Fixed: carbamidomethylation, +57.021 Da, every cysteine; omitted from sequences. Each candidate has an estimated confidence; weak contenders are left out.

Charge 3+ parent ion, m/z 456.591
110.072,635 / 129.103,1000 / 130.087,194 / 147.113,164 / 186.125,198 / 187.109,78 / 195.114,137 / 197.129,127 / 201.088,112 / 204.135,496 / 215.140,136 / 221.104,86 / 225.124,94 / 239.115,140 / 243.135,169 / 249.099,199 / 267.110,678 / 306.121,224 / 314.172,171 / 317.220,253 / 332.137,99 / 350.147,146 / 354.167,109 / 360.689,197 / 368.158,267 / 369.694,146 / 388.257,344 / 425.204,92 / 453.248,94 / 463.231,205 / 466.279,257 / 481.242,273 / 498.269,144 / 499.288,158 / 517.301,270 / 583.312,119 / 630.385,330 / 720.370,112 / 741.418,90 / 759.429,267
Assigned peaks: 147.113 is y1 +K | 204.135 is y2 +G | 317.220 is y3 +L | 388.257 is y4 +A | 517.301 is y5 +E | 630.385 is y6 +L | 759.429 is y7 +E | 267.110 is b2 +HE | 368.158 is b3 +T | 481.242 is b4 +L | 369.694 is b6^2 +KE | 129.103 is y1-18 | 130.087 is y1-17 | 186.125 is y2-18 | 187.109 is y2-17 | 499.288 is y5-18 | 741.418 is y7-18 | 249.099 is b2-18 | 350.147 is b3-18 | 463.231 is b4-18 | 720.370 is b6-18 | 360.689 is b6-18^2 | 239.115 is a2 | 453.248 is a4 | 197.129 is int TL-18 | 201.088 is int EA | 215.140 is int TL | 225.124 is int EL-18 | 243.135 is int EL | 314.172 is int LEA | 110.072 is Imm-H
Candidates, best first:
1. HETLKELEALGK | 99%
Chemical formula: C60H102N16O20
Calculated monoisotopic mass: 1366.7456 Da
Share of listed intensity explained: 86%
Protein match: THO complex subunit 7 (THOC7, Q6I9Y2)
Protein's organism: Homo sapiens
Observed mass: 1366.751 Da
Residues the ladder does not order: H1-E2

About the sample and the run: The sample analysed here came from Homo sapiens. Proteins were digested with trypsin. The method of fragmentation was HCD.